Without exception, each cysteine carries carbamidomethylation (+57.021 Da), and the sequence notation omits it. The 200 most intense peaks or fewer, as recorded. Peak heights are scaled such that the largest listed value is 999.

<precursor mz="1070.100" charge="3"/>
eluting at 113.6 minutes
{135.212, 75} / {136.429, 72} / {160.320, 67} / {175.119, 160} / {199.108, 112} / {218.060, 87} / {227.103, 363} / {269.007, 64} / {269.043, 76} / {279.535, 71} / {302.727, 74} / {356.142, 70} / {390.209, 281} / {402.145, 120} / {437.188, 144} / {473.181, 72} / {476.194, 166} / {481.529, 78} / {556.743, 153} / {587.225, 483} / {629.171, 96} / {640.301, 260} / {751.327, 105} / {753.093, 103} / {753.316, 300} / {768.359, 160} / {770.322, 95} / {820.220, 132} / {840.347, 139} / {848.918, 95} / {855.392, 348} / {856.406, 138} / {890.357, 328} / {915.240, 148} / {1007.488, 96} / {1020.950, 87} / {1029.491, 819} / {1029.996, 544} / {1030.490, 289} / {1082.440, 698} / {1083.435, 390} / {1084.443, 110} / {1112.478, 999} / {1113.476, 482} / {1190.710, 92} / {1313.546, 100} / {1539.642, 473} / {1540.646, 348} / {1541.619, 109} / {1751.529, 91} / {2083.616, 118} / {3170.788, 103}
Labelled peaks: 175.119 (y1 +R) | 390.209 (y3 +SQ) | 640.301 (y5 +SY) | 768.359 (y6 +Q) | 855.392 (y7 +S) | 1112.478 (y9 +PC) | 556.743 (y9^2) | 1313.546 (y11 +SN) | 1539.642 (y13 +PE) | 770.322 (y13^2) | 437.188 (b5) | 753.316 (b8 +GCV) | 840.347 (b9 +S) | 1082.440 (b12 +GGQ) | 751.327 (y6-NH3) | 476.194 (b6-H2O) | 199.108 (internal-Q(+0.98)P-CO) | 218.060 (internal-GC) | 227.103 (internal-Q(+0.98)P) | 356.142 (internal-Q(+0.98)PE) | 402.145 (internal-PSGC) | 473.181 (internal-PCSQ) | 1083.435 (b12 iso1) | 1084.443 (b12 iso2) | 1113.476 (y9 iso1) | 1540.646 (y13 iso1)
Matches:
- GGQGHGCVSGGQPSGCGQ(+0.98)PESNPCSQSYSQR 50%
- GGQGHGCVSGGQPSGCGQPESNPCSQSYSQR isolated at M+1 40%
The 1 Da shift has two readings: isotope or deamidation.
Taxon: Homo sapiens; Measured neutral mass: 3207.278 Da

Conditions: organism=Homo sapiens. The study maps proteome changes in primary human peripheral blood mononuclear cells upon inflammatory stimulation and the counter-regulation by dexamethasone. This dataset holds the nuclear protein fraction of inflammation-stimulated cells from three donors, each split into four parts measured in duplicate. Conditions of this sample: material: peripheral blood mononuclear cells; treatment: inflammatory stimulation; extract: nuclear proteins; method: Q Exactive LC-MS/MS. The peptides result from digestion with trypsin. Fragmentation technique: HCD.